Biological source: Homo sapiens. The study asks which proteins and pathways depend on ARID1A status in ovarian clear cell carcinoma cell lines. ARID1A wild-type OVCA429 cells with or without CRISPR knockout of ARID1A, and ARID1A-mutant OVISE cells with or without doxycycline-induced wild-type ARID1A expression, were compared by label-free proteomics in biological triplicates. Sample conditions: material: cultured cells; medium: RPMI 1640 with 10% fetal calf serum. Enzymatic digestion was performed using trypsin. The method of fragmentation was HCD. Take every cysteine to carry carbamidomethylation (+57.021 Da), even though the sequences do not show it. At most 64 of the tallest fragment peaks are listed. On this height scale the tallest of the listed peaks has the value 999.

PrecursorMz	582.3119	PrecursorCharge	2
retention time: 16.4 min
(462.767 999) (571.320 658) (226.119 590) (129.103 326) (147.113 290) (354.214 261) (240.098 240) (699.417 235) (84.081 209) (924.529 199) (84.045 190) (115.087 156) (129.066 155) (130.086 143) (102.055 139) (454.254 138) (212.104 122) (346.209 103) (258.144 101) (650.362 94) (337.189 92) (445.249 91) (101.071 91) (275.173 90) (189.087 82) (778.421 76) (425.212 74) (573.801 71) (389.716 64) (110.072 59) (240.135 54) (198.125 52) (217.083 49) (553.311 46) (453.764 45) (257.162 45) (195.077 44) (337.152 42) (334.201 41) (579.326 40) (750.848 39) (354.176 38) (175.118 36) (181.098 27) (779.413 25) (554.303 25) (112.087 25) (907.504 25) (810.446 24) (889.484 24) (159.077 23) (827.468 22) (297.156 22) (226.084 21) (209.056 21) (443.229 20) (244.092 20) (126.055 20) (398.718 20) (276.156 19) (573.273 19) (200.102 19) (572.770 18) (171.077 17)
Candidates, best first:
1) (pyro)-QQPQKPQAQK	99%
Modified residues: cyclisation to pyroglutamate on the N-terminus
Formula: C50H82N16O16
Calculated monoisotopic mass: 1162.6095 Da
Mass error: -0.2 ppm
Bond coverage: 7 of 9
Order not shown by the fragments: Q1-Q2, P6-Q7
Ion assignments: 84.045 -> a1 | 84.081 -> K-NH3 immonium | 101.071 -> Q immonium | 129.103 -> y1-H2O | 130.086 -> y1-NH3 | 147.113 -> y1 | 198.125 -> internal-QP-CO | 200.102 -> internal-QA | 212.104 -> a2 | 226.119 -> internal-QP | 240.098 -> b2 | 257.162 -> y2-H2O | 258.144 -> y2-NH3 | 275.173 -> y2 | 297.156 -> b5^2 | 337.152 -> b3 | 346.209 -> y3 | 354.176 -> internal-QPQ | 354.214 -> internal-PQK | 425.212 -> internal-PQAQ | 454.254 -> y8-NH3^2 | 462.767 -> y8^2 | 571.320 -> y5 | 573.801 -> precursor-NH3^2 | 579.326 -> internal-PQKPQ | 650.362 -> internal-PQKPQA | 699.417 -> y6 | 810.446 -> y7-NH3 | 827.468 -> y7 | 907.504 -> y8-NH3 | 924.529 -> y8